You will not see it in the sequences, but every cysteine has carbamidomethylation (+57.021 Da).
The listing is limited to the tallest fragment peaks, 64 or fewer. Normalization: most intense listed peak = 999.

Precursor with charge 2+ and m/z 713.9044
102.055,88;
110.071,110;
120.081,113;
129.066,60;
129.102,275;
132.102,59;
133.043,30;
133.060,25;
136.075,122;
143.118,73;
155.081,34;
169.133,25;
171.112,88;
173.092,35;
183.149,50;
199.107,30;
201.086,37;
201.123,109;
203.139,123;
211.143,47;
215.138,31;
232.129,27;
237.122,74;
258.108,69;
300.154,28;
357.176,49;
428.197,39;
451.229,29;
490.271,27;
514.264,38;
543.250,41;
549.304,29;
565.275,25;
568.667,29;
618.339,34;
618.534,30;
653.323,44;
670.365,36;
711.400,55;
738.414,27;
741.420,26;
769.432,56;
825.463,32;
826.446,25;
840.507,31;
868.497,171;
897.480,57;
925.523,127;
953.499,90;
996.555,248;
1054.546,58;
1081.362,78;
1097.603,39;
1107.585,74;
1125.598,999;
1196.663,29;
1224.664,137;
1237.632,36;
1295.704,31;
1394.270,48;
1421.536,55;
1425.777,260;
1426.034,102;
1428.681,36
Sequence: ATQNVRVVGAEVAL, confident
Modifications: none; Formula: C61H107N19O20; Theoretical neutral mass: 1425.7940 Da; Matched intensity: 54%; Backbone bonds with an ion: 10 of 13; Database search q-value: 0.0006; Measured neutral mass: 1425.794 Da
Peak identities: 102.055 imm(E), 129.066 int GA, 132.102 y_1, 143.118 int VA-28, 155.081 b_2-18, 171.112 int VA, 173.092 b_2, 201.086 int AE, 203.139 y_2, 258.108 int GAE, 300.154 int AEV, 357.176 int VGAE, 490.271 b_10-17^2, 514.264 b_5, 670.365 b_6, 769.432 b_7, 840.507 a_8, 868.497 b_8, 925.523 b_9, 996.555 b_10, 1097.603 a_11, 1107.585 b_11-18, 1125.598 b_11, 1224.664 b_12, 1295.704 b_13

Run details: The sample is from Mus musculus. Recorded for this sample: extract: 80% acetonitrile supernatant, HLB solid phase extraction, reduced and alkylated peptides. No protease was added before measurement. Analysis was carried out on Q Exactive.